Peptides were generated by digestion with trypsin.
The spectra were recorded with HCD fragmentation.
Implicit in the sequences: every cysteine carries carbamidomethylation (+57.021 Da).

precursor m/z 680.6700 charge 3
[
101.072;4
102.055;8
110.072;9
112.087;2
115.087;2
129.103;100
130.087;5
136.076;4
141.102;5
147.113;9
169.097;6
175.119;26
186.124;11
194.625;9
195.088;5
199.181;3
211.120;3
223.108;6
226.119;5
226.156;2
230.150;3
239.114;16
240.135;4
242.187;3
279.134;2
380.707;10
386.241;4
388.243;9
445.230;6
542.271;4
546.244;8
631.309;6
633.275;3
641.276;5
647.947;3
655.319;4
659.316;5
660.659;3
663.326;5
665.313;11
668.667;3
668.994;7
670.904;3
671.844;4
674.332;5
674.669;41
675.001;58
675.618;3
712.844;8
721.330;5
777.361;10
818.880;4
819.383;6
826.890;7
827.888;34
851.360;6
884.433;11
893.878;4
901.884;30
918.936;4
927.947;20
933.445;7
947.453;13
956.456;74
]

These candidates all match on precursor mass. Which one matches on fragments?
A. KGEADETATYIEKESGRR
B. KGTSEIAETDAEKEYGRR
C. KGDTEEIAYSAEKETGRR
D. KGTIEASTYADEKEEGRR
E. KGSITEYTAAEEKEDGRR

Option: E; peptide: KGSITEYTAAEEKEDGRR. Matched ions (b and y): 8 for A, 9 for B, 8 for C, 8 for D and 16 for E.

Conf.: 0.99
Explained peaks:
y(1)	175.12
y(3)	388.24
y(3)^2	194.63
y(6)^2	380.71
y(7)^2	445.23
y(11)^2	631.31
y(12)^2	712.84
y(13)^2	777.36
y(14)^2	827.89
y(15)^2	884.43
y(16)^2	927.95
y(17)^2	956.46
b(2)	186.12
b(4)	386.24
b(15)^2	826.89
b(17)^2	933.45
y(14)-18^2	818.88
y(14)-17^2	819.38
y(16)-18^2	918.94
y(17)-18^2	947.45
b(2)-17	169.10
prec-18^3	674.67
prec-17^3	675.00
imm E	102.06
imm R-17	112.09
imm Y	136.08